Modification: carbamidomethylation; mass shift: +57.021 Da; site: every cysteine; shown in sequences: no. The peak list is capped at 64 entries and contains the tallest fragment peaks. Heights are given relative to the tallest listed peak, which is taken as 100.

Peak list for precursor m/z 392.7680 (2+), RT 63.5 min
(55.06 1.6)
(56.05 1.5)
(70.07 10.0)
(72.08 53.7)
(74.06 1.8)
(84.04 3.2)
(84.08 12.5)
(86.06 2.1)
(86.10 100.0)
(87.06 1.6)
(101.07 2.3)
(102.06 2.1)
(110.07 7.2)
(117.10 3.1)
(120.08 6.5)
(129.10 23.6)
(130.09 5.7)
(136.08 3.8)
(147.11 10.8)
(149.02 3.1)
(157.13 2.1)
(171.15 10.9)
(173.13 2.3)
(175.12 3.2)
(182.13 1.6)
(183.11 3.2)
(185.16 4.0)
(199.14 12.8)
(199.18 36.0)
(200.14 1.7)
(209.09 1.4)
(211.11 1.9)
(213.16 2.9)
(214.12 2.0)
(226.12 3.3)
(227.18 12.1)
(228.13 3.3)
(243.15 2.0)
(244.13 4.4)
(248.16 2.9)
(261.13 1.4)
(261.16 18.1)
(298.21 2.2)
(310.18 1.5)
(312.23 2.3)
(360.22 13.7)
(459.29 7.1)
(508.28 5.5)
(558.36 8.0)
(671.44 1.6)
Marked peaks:
mz,ion
72.08,immonium V
84.08,immonium K-NH3
86.10,immonium L/I
87.06,immonium N
129.10,y1-H2O
130.09,y1-NH3
147.11,y1
171.15,int VV-CO
185.16,int LV-CO
199.14,int VV
199.18,a2
213.16,int LV
214.12,int VN
227.18,b2
243.15,y2-H2O
244.13,y2-NH3
261.16,y2
298.21,int VVV
312.23,int LVV
360.22,y3
459.29,y4
558.36,y5
What it could be: {"LLVVVNK": "99%"}
PTMs: none
Bonds covered: 5 of 6
Neutral mass: 783.521 Da

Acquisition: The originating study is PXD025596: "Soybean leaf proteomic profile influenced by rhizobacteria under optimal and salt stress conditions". Sample origin: Glycine max. The sample: material: leaf; setting: growth chamber, vermiculite; time: 28 days after planting. Proteins were cut into peptides with trypsin. Note that the instrument was Q Exactive HF.